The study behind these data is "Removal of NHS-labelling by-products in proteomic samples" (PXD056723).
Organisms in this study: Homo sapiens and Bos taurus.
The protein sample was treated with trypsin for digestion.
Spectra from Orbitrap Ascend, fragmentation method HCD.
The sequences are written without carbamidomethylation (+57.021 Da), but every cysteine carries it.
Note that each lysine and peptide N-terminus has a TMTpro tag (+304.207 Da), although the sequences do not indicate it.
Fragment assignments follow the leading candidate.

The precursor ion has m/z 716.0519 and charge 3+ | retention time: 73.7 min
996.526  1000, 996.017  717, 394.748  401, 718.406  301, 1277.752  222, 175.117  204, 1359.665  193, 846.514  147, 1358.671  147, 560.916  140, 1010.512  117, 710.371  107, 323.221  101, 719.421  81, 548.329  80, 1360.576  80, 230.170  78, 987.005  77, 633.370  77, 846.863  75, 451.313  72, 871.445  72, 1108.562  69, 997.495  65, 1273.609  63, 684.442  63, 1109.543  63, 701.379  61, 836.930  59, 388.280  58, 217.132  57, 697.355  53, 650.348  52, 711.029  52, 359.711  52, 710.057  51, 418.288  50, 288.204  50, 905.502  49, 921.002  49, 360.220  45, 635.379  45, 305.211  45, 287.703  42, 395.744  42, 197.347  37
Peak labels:
y1 +R 175.117
y2 +L 288.204
y6 718.406
y6²⁺ 359.711
y10 1108.562
y12 +YS 1358.671
b1 +L 418.288
b2²⁺ +R 287.703
b4²⁺ +VD 394.748
b9²⁺ 650.348
b12²⁺ +EPF 836.930
y6-NH3 701.379
b13-H2O²⁺ 871.445
precursor-H2O³⁺ 710.057
precursor-NH3³⁺ 710.371
whole tag 305.211
y12+i 1359.665
Sequence: LRVDYSGGFEPFSVLR [99%]
Precursor error: -9.5 ppm
Explained intensity: 34%
Observed mass: 2145.134 Da
Residues the ladder does not order: V3-D4, Y5-S6, G7-F9, P11-F12, S13-V14